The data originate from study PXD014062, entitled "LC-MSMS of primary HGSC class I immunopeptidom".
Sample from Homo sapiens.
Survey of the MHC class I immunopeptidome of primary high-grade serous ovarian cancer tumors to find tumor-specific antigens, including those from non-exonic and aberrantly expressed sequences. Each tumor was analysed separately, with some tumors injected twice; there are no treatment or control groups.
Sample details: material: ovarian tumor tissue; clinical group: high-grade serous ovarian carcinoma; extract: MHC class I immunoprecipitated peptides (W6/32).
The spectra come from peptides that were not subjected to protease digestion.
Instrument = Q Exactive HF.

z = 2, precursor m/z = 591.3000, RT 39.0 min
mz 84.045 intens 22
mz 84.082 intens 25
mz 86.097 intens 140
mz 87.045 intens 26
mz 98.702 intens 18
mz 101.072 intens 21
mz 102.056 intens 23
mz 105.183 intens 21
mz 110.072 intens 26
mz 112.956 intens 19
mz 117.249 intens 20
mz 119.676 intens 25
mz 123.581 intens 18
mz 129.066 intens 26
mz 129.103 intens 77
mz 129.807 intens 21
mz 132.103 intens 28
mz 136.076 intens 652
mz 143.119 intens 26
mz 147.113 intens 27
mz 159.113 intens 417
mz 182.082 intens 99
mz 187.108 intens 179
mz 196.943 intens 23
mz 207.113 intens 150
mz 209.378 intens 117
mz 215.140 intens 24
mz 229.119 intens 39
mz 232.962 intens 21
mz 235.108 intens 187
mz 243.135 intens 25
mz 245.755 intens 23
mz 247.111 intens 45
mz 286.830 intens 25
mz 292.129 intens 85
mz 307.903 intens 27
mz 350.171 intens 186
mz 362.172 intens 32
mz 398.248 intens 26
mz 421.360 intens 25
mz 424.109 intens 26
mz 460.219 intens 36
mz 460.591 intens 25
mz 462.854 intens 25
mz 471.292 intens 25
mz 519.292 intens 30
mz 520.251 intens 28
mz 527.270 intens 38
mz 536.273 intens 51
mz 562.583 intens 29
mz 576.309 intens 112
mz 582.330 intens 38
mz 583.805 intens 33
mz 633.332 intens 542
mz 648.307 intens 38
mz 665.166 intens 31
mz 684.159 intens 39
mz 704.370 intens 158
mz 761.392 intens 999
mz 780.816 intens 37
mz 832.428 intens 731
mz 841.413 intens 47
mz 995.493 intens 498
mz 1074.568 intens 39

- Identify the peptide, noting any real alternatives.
  SVYAGAGGSGSRI
Confidence: almost certain
Competing matches: none in contention

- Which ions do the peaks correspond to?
  86.097 imm(L/I), 101.072 int. AG-CO, 129.066 int. AG, 132.103 y1, 136.076 imm(Y), 159.113 a2, 187.108 b2, 207.113 int. YA-CO, 235.108 int. YA, 292.129 int. YAG, 350.171 b3, 460.219 b5-H2O, 519.292 y5, 576.309 y6, 633.332 y7, 704.370 y8, 761.392 y9, 832.428 y10, 995.493 y11

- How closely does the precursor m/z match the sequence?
  The error is +1.5 ppm relative to the theoretical m/z of 591.2991.